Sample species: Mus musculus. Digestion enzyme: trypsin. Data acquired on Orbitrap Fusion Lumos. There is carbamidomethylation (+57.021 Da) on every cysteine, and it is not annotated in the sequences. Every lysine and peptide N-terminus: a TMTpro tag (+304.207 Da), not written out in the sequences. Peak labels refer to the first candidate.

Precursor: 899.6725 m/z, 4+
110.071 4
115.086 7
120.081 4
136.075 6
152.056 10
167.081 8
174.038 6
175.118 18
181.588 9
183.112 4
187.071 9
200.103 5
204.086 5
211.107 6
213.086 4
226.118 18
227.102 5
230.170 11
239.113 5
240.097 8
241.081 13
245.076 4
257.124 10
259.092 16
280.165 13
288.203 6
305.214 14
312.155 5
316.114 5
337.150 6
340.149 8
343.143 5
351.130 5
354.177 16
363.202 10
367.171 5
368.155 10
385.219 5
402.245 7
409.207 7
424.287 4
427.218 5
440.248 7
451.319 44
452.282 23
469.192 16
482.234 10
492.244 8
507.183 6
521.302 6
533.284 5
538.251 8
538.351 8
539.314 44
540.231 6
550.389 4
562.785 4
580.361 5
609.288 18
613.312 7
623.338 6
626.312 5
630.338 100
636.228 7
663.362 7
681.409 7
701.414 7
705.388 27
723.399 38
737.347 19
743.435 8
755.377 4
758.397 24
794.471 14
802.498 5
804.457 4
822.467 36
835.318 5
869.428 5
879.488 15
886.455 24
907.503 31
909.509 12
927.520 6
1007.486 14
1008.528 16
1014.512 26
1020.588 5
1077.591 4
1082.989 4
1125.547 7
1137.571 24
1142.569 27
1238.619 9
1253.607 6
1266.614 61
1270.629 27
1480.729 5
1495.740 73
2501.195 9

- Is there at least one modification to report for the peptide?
  Yes. What should be reported: phosphorylation on S11.

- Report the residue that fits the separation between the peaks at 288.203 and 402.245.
  The interval measures 114.042 and matches asparagine (N), residue mass 114.043.

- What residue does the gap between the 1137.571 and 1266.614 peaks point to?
  A gap of 129.043 fits glutamate (E), residue mass 129.043.

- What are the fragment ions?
  imm. F 120.081 | y1 175.118 | internal GE 187.071 | internal AQ 200.103 | internal QP 226.118 | internal EP 227.102 | internal EE-H2O 241.081 | internal QQ 257.124 | internal EE 259.092 | y2 288.203 | whole tag 305.214 | internal GEE 316.114 | internal PMN 343.143 | internal QPQ 354.177 | y3-NH3 385.219 | y3 402.245 | a1 424.287 | b1 452.282 | internal QPQQ 482.234 | internal EPS(ph)L 507.183 | b2-H2O 521.302 | y4 533.284 | b2 539.314 | y5-NH3 613.312 | y5 630.338 | internal PS(ph)LEE 636.228 | b4-H2O 705.388 | b4 723.399 | y6 758.397 | a5 794.471 | b5-H2O 804.457 | b5 822.467 | y7-NH3 869.428 | b6 879.488 | y7 886.455 | b7 1008.528 | y8 1014.512 | y9-NH3 1125.547 | b8 1137.571 | y9 1142.569 | a9 1238.619 | y10-NH3 1253.607 | b9 1266.614 | y10 1270.629 | y12 1495.740

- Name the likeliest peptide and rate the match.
  FSPSVGEEEPS(ph)LEEAQPQQQQQQPMNIR [confident, 99%]

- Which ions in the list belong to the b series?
  b1, b2, b4, b5, b6, b7, b8 and b9.

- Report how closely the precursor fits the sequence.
  The theoretical value, m/z 899.6728, yields a relative error of -0.4 ppm.

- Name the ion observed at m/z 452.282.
  m/z 452.282 is labelled b1, which refers to the first residue (F), charge 1+.

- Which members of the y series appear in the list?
  y1, y2, y3, y4, y5, y6, y7, y8, y9, y10 and y12.